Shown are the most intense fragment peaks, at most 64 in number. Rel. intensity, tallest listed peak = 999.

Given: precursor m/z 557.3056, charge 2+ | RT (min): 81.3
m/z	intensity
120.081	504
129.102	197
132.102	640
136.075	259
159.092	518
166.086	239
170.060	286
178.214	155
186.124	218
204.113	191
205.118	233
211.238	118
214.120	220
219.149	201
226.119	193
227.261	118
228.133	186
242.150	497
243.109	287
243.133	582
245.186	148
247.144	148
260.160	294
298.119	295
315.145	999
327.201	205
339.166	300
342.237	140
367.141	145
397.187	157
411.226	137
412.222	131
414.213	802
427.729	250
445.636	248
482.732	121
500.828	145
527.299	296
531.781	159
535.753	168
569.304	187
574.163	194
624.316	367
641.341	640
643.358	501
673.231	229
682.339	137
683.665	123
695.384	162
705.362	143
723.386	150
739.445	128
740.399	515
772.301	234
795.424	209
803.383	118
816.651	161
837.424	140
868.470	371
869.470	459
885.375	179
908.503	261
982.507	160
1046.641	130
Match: WQVLNVNQI (99%)
PTMs: none | Elemental formula: C51H80N14O14 | Theoretical neutral mass: 1112.5978 Da | Precursor error: -1.1 ppm | Share of listed intensity explained: 40%
Fragment assignments: b(2) = 315.145; b(3) = 414.213; b(5) = 641.341; y(1) = 132.102; y(2)-NH3 = 243.133; imm(W) = 159.092; y(2)-H2O = 242.150; b(5)-NH3 = 624.316; b(4) = 527.299; b(2)-NH3 = 298.119; y(2) = 260.160; VLN internal = 327.201; b(8) = 982.507; b(3)-NH3 = 397.187; b(6)-NH3 = 723.386; b(7)-NH3 = 837.424

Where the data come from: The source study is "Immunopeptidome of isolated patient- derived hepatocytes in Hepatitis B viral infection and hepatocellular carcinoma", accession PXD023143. The material is from Homo sapiens. Sample details: extract: HLA-I bound peptides (immunoprecipitation). Protease treatment was omitted before the peptides were measured. Fragmentation was carried out by HCD, with Orbitrap Fusion Lumos as the instrument.